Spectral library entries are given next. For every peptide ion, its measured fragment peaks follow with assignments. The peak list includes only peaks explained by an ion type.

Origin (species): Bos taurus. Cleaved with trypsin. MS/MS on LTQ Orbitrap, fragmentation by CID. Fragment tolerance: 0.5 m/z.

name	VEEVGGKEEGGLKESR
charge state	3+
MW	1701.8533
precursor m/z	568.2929
201.15/8 (a2),
229.07/15 (b2),
262.17/28 (y2),
373.69/19 (y7 2+),
391.29/10 (y3),
492.59/26 (y14 3+),
519.23/16 (y4),
595.58/9 (y11 2+),
624.12/79 (y12 2+),
673.85/100 (y13 2+),
721.44/29 (b14 2+),
729.04/40 (y14-H2O 2+),
738.21/76 (y14 2+)
Confidence: 0.99

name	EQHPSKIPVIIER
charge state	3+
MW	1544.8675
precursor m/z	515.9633
363.87/96 (y6 2+),
377.26/38 (b3-H2O or b10 3+),
401.85/41 (b7-H2O 2+),
420.30/16 (y7 2+),
459.30/11 (b8 2+),
530.44/81 (y4),
576.41/46 (y10 2+),
629.52/25 (y5),
726.53/100 (y6)
Confidence: 0.99